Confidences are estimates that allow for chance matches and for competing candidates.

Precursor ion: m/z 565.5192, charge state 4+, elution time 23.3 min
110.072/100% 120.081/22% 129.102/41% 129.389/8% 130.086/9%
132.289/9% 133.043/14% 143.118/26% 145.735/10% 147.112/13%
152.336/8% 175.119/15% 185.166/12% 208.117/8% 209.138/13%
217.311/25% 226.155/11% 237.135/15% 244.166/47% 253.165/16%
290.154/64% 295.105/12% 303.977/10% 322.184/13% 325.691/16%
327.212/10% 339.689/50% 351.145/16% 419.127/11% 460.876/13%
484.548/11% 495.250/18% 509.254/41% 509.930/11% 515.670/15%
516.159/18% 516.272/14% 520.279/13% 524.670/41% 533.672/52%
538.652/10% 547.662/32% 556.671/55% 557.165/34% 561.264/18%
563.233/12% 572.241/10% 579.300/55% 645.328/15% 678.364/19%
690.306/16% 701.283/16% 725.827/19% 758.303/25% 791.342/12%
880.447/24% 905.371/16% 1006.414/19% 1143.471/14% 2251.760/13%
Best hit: [Carbamidomethyl]-LRHDVMAHVHTFGHC[Carbamidomethyl]C[Carbamidomethyl]PK, 30%; LRH[Carbamidomethyl]DVMAHVHTFGHC[Carbamidomethyl]C[Carbamidomethyl]PK, 30%; LRHD[Carbamidomethyl]VMAHVHTFGHC[Carbamidomethyl]C[Carbamidomethyl]PK, 10%; other, 30%
Precursor neutral mass: 2258.048 Da
Fragment matches (first sequence): 110.072 = imm. H; 120.081 = imm. F; 129.102 = y(1)-H2O; 130.086 = y(1)-NH3; 133.043 = imm. C(cam); 143.118 = a(1); 147.112 = y(1); 209.138 = int HV-CO; 226.155 = y(2)-H2O; 237.135 = int HV; 244.166 = y(2); 290.154 = b(4)²⁺; 327.212 = b(2); 339.689 = b(5)²⁺; 351.145 = y(5)²⁺; 509.254 = b(8)²⁺; 561.264 = precursor-NH3⁴⁺; 563.233 = y(9)-H2O²⁺; 572.241 = y(9)²⁺; 579.300 = b(4); 678.364 = b(5); 690.306 = y(11)²⁺; 701.283 = y(5); 725.827 = y(12)²⁺; 758.303 = y(6); 791.342 = y(13)²⁺; 880.447 = b(7); 905.371 = y(7); 1006.414 = y(8); 1143.471 = y(9)

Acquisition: Origin (species): Homo sapiens. Protease for the digest: trypsin. For these measurements the instrument was Q Exactive and fragmentation was done by HCD.